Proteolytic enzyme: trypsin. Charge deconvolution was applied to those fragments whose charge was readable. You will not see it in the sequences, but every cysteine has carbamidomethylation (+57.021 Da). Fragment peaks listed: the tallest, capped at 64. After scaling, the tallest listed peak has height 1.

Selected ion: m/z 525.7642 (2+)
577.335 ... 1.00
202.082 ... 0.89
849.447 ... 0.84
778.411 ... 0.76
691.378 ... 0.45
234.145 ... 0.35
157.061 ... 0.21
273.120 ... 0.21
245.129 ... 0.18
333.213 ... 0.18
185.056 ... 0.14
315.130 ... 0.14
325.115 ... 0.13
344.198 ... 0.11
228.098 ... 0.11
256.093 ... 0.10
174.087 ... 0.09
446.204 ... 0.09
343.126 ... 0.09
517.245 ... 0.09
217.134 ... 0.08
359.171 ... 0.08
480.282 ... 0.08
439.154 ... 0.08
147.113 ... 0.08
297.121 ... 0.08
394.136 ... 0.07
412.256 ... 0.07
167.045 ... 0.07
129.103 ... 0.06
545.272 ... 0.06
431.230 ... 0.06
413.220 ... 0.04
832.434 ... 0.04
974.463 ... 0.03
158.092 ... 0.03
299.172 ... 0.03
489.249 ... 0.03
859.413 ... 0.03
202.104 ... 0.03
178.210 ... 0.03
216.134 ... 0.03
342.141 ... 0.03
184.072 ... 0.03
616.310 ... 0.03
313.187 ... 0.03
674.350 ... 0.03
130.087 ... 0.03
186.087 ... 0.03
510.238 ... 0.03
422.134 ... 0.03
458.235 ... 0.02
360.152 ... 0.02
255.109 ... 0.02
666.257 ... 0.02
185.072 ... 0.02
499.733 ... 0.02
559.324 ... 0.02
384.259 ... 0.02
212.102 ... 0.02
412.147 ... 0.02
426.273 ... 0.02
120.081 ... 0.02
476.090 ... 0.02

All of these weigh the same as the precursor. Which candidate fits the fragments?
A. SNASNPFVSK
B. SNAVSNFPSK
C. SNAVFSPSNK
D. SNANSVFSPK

Best fit: A

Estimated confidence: 99%
Fragment matches: 577.335 is y5, 202.082 is b2, 849.447 is y8, 778.411 is y7, 691.378 is y6, 234.145 is y2, 273.120 is b3, 245.129 is int PF, 333.213 is y3, 185.056 is b2-NH3, 344.198 is int PFV, 256.093 is b3-NH3, 174.087 is a2, 446.204 is int SNPF, 343.126 is b4-NH3, 217.134 is int PF-CO, 359.171 is int NPF, 480.282 is y4, 147.113 is y1, 129.103 is y1-H2O, 431.230 is int PFVS, 158.092 is int NA-CO, 216.134 is y2-H2O, 342.141 is b4-H2O, 184.072 is b2-H2O, 674.350 is y6-NH3, 130.087 is y1-NH3, 186.087 is int NA, 360.152 is b4, 255.109 is b3-H2O, 559.324 is y5-H2O, 212.102 is int NP, 120.081 is imm(F)